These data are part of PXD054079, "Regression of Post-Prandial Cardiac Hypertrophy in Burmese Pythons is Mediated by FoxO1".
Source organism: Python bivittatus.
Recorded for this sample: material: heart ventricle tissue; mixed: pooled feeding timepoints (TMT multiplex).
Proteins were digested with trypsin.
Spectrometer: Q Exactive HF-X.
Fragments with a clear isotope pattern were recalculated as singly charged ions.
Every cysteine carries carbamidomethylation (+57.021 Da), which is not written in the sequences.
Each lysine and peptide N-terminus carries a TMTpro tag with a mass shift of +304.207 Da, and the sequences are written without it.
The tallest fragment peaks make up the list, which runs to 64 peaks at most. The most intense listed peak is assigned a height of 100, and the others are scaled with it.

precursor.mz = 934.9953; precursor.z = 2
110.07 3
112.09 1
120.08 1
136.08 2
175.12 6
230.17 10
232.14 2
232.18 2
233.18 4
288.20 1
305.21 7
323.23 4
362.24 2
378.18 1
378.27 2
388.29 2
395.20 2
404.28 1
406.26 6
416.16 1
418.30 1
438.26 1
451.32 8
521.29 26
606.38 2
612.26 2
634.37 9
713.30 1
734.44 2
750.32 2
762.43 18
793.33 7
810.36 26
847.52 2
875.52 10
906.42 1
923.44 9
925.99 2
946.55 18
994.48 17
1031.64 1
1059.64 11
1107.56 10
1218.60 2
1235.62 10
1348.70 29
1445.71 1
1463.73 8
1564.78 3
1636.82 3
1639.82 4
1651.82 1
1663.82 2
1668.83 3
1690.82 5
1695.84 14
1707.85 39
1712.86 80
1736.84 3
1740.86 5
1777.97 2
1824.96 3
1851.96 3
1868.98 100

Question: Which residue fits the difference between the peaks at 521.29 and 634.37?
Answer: The gap amounts to 113.08; the matching residue is leucine or isoleucine (L/I) at residue mass 113.08.

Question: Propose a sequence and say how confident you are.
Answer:
* TDIQIALPTGCYGR | high

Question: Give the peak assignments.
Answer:
1868.98 → precursor
1348.70 → y12
810.36 → y7
521.29 → b2
946.55 → b6
762.43 → b4
994.48 → y9
1059.64 → b7
875.52 → b5
1235.62 → y11
1107.56 → y10
923.44 → y8
634.37 → b3
1463.73 → y13
793.33 → y7-NH3
305.21 → tag ion
406.26 → b1
175.12 → y1
612.26 → y5
734.44 → a4
925.99 → precursor-H2O²⁺
1218.60 → y11-NH3
232.14 → y2
136.08 → imm(Y)
378.27 → a1
606.38 → a3
395.20 → y3
847.52 → a5
112.09 → imm(R-NH3)
906.42 → y8-NH3
416.16 → int(PTGC)
378.18 → y3-NH3
713.30 → y6
1031.64 → a7

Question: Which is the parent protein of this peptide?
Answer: Deoxyuridine 5'-triphosphate nucleotidohydrolase (DUT, A0A9F5MY61), residues 128 to 141.